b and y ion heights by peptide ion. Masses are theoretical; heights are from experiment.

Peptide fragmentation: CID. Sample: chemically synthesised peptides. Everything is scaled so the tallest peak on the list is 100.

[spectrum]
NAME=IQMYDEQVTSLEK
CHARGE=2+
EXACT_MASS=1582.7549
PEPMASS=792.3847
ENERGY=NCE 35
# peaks
242.150 <13> b2
276.155 <3> y2
373.190 <11> b3
389.239 <4> y3
467.248 <1> y8²⁺
476.271 <18> y4
536.254 <4> b4
577.319 <26> y5
606.293 <1> y10²⁺
651.281 <7> b5
671.813 <8> y11²⁺
676.388 <11> y6
735.843 <12> y12²⁺
780.323 <3> b6
804.446 <9> y7
908.382 <4> b7
933.489 <17> y8
1007.450 <14> b8
1048.516 <30> y9
1108.498 <7> b9
1195.530 <2> b10
1211.579 <45> y10
1308.614 <3> b11
1342.620 <100> y11
1437.657 <6> b12
1470.678 <1> y12

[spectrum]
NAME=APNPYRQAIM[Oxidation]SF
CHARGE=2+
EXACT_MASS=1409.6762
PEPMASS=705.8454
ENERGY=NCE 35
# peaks
253.118 <8> y2
283.140 <8> b3
350.182 <1> b6²⁺
380.193 <1> b4
400.154 <39> y3
414.212 <1> b7²⁺
449.730 <4> b8²⁺
506.272 <12> b9²⁺
513.238 <14> y4
516.253 <3> y8²⁺
543.256 <5> b5
564.779 <24> y9²⁺
579.790 <94> b10²⁺
584.275 <3> y5
621.800 <25> y10²⁺
623.306 <56> b11²⁺
670.327 <41> y11²⁺
699.357 <8> b6
712.333 <1> y6
827.416 <14> b7
868.435 <10> y7
898.453 <33> b8
1011.537 <100> b9
1031.498 <4> y8
1128.551 <49> y9
1158.572 <13> b10
1242.594 <11> y10
1245.604 <1> b11

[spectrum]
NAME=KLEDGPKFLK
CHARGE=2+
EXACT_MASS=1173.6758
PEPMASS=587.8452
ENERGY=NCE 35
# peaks
242.186 <8> b2
260.197 <8> y2
272.142 <1> b5²⁺
345.221 <1> y6²⁺
371.229 <8> b3
402.734 <2> y7²⁺
407.265 <14> y3
458.250 <11> b8²⁺
467.256 <5> y8²⁺
486.256 <75> b4
514.792 <27> b9²⁺
523.798 <70> y9²⁺
535.360 <3> y4
543.277 <14> b5
632.413 <9> y5
640.330 <4> b6
689.434 <100> y6
768.425 <23> b7
804.461 <28> y7
915.493 <23> b8
933.504 <46> y8
1028.578 <51> b9
1046.588 <54> y9